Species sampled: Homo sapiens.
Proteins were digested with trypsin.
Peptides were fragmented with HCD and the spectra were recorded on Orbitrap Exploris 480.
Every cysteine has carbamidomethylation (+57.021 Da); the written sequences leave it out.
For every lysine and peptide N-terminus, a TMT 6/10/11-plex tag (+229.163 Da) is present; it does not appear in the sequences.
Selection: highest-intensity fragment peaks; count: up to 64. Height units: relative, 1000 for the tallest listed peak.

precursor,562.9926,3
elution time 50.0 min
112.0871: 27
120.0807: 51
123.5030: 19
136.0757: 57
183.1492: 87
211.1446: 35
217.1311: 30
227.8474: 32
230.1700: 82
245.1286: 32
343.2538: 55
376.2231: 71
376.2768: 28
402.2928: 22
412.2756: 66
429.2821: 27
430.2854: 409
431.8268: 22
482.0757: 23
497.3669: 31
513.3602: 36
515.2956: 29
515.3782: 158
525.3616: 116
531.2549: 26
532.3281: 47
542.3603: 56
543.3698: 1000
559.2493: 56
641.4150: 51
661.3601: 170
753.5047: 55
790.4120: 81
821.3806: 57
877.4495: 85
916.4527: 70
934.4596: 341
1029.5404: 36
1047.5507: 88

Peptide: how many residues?
Its length is 13 residues.

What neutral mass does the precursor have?
Computed: 1685.956 Da. Method: (m/z − 1.00728) × 3.

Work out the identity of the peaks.
mz,ion
543.3698,b3
430.2854,b2
934.4596,y8
661.3601,y5
515.3782,a3
525.3616,b3-H2O
1047.5507,y9
183.1492,internal LP-CO
877.4495,y7
230.1700,whole tag
790.4120,y6
376.2231,y3
916.4527,y8-H2O
412.2756,b2-H2O
343.2538,b1
753.5047,b5
120.0807,F immonium
532.3281,y4
1029.5404,y9-H2O
211.1446,internal LP
245.1286,internal PF
217.1311,internal PF-CO
515.2956,y4-NH3
112.0871,R-NH3 immonium
402.2928,a2

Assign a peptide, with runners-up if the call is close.
ISLPLGSEERPFL, 0.99

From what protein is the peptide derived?
Semaphorin-4B (SEMA4B, Q9NPR2), residues 48 to 60.

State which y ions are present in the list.
y3, y4, y5, y6, y7, y8 and y9.

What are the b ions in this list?
b1, b2, b3 and b5.